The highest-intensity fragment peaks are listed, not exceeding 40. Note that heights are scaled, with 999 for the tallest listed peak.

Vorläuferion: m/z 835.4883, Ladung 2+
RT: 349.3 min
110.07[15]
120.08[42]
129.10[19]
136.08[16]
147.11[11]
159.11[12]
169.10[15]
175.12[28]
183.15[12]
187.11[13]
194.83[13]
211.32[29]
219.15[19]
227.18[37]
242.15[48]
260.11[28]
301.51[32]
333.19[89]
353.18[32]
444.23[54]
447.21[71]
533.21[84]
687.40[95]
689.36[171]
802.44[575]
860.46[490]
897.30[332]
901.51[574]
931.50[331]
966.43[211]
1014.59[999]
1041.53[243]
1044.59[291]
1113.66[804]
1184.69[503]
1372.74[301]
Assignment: LLAGMAVLVLLQDGTR (secure)
PTMs: none
Precursor error: +1.4 ppm
Intensity explained: 58%
Backbone bonds with an ion: 9 of 15
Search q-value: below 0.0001
From protein: IMC sub-compartment protein ISP1 (BN1205_073560, B9PKK4)
Species: Toxoplasma gondii
Observed mass: 1668.962 Da
Order not shown by the fragments: A3-M5, L11-D13, G14-T15
Peak assignments:
110.07[15] none
120.08[42] none
129.10[19] none
136.08[16] none
147.11[11] none
159.11[12] none
169.10[15] none
175.12[28] y1+
183.15[12] none
187.11[13] none
194.83[13] none
211.32[29] none
219.15[19] none
227.18[37] b2+
242.15[48] internal LQ
260.11[28] internal AGM
301.51[32] none
333.19[89] y3+
353.18[32] none
444.23[54] none
447.21[71] none
533.21[84] none
687.40[95] none
689.36[171] y6+
802.44[575] y7+
860.46[490] none
897.30[332] none
901.51[574] y8+
931.50[331] none
966.43[211] none
1014.59[999] y9+
1041.53[243] none
1044.59[291] none
1113.66[804] y10+
1184.69[503] y11+
1372.74[301] none

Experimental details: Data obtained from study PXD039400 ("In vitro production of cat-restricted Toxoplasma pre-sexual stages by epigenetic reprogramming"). The study covers Homo sapiens and Toxoplasma gondii RH. Conditions of this sample: strain: RH AP2XII-1 mAID / AP2XI-2 mAID; material: infected human foreskin fibroblast cells; genotype: AP2XII-1 and AP2XI-2 conditional double knockdown (auxin-inducible degron); treatment: indole-3-acetic acid (AP2 depletion); time: 48 h; medium: DMEM with 10% fetal bovine serum. Proteins were proteolysed with trypsin. Data acquired on Q Exactive HF.